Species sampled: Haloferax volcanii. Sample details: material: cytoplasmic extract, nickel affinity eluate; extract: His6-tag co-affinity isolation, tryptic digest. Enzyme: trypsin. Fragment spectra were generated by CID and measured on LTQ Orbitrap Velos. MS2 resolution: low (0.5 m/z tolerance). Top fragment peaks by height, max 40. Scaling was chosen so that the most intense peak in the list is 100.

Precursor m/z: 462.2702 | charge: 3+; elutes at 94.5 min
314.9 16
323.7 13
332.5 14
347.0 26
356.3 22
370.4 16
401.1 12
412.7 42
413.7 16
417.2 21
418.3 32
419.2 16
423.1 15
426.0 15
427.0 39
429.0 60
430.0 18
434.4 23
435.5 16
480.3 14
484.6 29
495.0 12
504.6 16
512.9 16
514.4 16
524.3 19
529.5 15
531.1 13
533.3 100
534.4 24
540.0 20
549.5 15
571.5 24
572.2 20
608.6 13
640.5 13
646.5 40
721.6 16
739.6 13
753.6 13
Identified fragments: 418.3 = y(4)+, 533.3 = y(5)+, 646.5 = y(6)+, 323.7 = y(6)++, 640.5 = b(6)+, 739.6 = b(7)+, 370.4 = b(7)++, 427.0 = b(8)++, 484.6 = b(9)++, 534.4 = y(5)+ 13C
Match: PKLVAMVLDAATR
Certainty: favoured
Neutral mass: 1383.789 Da